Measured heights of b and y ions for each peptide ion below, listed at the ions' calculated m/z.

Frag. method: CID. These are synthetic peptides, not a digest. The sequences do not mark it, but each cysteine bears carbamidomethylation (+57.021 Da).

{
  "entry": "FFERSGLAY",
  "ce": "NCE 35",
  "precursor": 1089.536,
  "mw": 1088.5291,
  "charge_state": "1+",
  "msms": [[666.357,10000,"y6"],[908.462,7798,"b8"],[580.288,3701,"b4"],[837.425,2700,"b7"],[795.400,1300,"y7"],[667.320,1000,"b5"],[724.341,700,"b6"],[942.468,500,"y8"],[424.187,400,"b3"],[510.256,200,"y5"]]
}

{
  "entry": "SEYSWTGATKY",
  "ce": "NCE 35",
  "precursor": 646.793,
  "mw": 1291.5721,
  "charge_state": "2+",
  "msms": [[556.256,10000,"b10++"],[539.282,8301,"y5"],[1111.505,7100,"b10"],[1076.505,6099,"y9"],[913.441,5000,"y8"],[983.411,4099,"b9"],[310.176,2700,"y2"],[826.409,2600,"y7"],[217.082,2500,"b2"],[754.304,2500,"b6"],[380.145,2000,"b3"],[411.224,2000,"y3"],[640.330,2000,"y6"],[882.363,1899,"b8"],[467.177,1500,"b4"],[653.257,1400,"b5"],[482.261,1100,"y4"],[811.326,800,"b7"],[182.081,400,"y1"],[603.277,400,"y10++"],[320.669,100,"y6++"],[457.224,100,"y8++"]]
}

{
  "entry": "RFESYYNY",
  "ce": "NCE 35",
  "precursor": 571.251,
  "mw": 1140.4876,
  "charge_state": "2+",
  "msms": [[960.421,10000,"b7"],[846.378,7998,"b6"],[683.315,7900,"b5"],[480.714,4500,"b7++"],[296.124,3401,"y2"],[182.081,2900,"y1"],[459.187,2800,"y3"],[423.693,2000,"b6++"],[433.219,1500,"b3"],[520.251,900,"b4"],[260.629,500,"b4++"],[622.251,500,"y4"],[709.283,500,"y5"],[304.177,200,"b2"],[838.325,100,"y6"]]
}

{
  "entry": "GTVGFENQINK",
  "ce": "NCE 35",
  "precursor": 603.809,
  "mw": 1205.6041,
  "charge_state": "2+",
  "msms": [[524.775,10000,"y9++"],[949.474,9502,"y8"],[745.384,7100,"y6"],[616.341,4099,"y5"],[892.452,4099,"y7"],[261.156,3501,"y2"],[946.463,3000,"b9"],[1060.506,2100,"b10"],[374.240,1899,"y3"],[462.235,1899,"b5"],[833.379,1300,"b8"],[591.277,1200,"b6"],[502.298,1100,"y4"],[315.166,900,"b4"],[1048.542,700,"y9"],[475.241,400,"y8++"],[575.299,400,"y10++"],[258.145,300,"b3"],[705.320,300,"b7"],[446.730,200,"y7++"]]
}

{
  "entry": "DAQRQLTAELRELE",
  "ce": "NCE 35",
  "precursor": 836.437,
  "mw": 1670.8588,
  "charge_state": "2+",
  "msms": [[778.923,10000,"y13++"],[659.372,4900,"y5"],[1013.501,3999,"b9"],[706.368,2700,"b12++"],[762.910,2500,"b13++"],[641.847,1000,"b11++"],[960.500,1000,"y8"],[1201.642,900,"y10"],[1073.584,700,"y9"],[813.421,600,"b7"],[859.452,600,"y7"],[884.458,600,"b8"],[712.374,500,"b6"],[743.405,500,"y12++"],[788.415,500,"y6"],[1126.585,500,"b10"],[471.231,400,"b4"],[546.288,400,"y4"],[599.290,300,"b5"],[679.375,300,"y11++"],[442.733,100,"b8++"],[1411.729,100,"b12"]]
}

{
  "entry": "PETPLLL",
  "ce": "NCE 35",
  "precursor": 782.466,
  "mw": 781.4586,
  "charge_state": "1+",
  "msms": [[651.371,10000,"b6"],[455.323,5498,"y4"],[538.287,2300,"b5"],[556.370,1700,"y5"],[328.150,1200,"b3"],[425.203,800,"b4"],[245.186,300,"y2"],[358.270,100,"y3"]]
}

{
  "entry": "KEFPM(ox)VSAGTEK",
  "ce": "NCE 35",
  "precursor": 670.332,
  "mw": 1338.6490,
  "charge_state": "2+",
  "msms": [[935.450,10000,"y9"],[1082.519,4883,"y10"],[1211.561,3721,"y11"],[405.213,3489,"b3"],[468.229,2791,"y9++"],[541.763,2791,"y10++"],[592.294,2559,"y6"],[1193.551,1628,"b11"],[258.145,1163,"b2"],[691.362,930,"y7"],[748.370,930,"b6"],[434.225,698,"y4"],[505.262,698,"y5"],[906.439,698,"b8"],[1064.508,698,"b10"],[649.301,465,"b5"],[838.398,465,"y8"],[377.203,233,"y3"],[835.402,233,"b7"]]
}

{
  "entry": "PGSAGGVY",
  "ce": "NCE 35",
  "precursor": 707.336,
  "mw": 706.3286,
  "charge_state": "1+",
  "msms": [[526.262,10000,"b7"],[427.194,1600,"b6"],[313.151,900,"b4"],[370.172,600,"b5"],[242.114,500,"b3"],[553.262,300,"y6"],[466.230,200,"y5"],[610.283,200,"y7"]]
}

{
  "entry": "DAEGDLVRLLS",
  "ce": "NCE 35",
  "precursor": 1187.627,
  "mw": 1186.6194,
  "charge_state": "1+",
  "msms": [[1072.600,10000,"y10"],[700.472,4600,"y6"],[872.520,3101,"y8"],[1082.584,2000,"b10"],[856.416,800,"b8"],[969.500,500,"b9"],[1001.563,300,"y9"],[488.319,200,"y4"],[601.246,200,"b6"],[815.499,200,"y7"],[587.388,100,"y5"]]
}

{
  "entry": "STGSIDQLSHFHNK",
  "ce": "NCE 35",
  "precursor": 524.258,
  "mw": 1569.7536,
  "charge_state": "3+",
  "msms": [[691.844,10000,"y12++"],[619.817,600,"y10++"],[189.087,500,"b2"],[563.275,400,"y9++"],[663.333,400,"y11++"],[505.762,300,"y8++"],[742.368,200,"y13++"]]
}